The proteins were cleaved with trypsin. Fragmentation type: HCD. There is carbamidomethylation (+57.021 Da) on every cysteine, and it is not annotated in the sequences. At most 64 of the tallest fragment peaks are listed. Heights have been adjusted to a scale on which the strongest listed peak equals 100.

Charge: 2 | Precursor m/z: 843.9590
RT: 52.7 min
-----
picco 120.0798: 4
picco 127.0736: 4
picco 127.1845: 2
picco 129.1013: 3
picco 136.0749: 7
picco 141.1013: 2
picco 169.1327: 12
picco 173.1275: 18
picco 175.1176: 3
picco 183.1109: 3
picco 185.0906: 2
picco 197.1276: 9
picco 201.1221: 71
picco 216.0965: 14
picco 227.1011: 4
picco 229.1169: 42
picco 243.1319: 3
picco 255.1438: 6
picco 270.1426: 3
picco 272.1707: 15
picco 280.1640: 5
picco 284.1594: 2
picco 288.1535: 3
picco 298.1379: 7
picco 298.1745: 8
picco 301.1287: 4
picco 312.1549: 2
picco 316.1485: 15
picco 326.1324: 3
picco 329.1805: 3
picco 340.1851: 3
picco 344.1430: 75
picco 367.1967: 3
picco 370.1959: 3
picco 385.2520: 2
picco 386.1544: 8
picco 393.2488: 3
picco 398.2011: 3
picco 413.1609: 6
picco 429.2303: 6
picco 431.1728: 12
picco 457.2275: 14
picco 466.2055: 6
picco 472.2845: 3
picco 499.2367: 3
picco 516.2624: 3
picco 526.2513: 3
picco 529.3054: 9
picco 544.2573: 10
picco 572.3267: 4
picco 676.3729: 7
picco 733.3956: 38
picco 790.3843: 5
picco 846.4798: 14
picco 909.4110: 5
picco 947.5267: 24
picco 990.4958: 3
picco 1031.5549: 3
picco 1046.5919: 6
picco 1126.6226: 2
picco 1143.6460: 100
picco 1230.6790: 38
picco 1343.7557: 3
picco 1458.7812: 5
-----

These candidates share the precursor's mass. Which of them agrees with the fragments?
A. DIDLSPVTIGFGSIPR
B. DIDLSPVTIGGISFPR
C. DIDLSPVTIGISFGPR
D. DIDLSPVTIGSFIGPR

A (DIDLSPVTIGFGSIPR).

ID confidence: near certain
Identified fragments: y1 = 175.1176; y2 = 272.1707; y3 = 385.2520; y4 = 472.2845; y5 = 529.3054; y6 = 676.3729; y7 = 733.3956; y8 = 846.4798; y9 = 947.5267; y10 = 1046.5919; y11 = 1143.6460; y11++ = 572.3267; y12 = 1230.6790; y13 = 1343.7557; y14 = 1458.7812; b2 = 229.1169; b3 = 344.1430; b4 = 457.2275; b5 = 544.2573; y2-NH3 = 255.1438; y11-NH3 = 1126.6226; b3-H2O = 326.1324; b5-H2O = 526.2513; a2 = 201.1221; a3 = 316.1485; a4 = 429.2303; a5 = 516.2624; int PV-CO = 169.1327; int SP = 185.0906; int PV = 197.1276; int LSP-H2O = 280.1640; int SPV = 284.1594; int LSP = 298.1745; imm(F) = 120.0798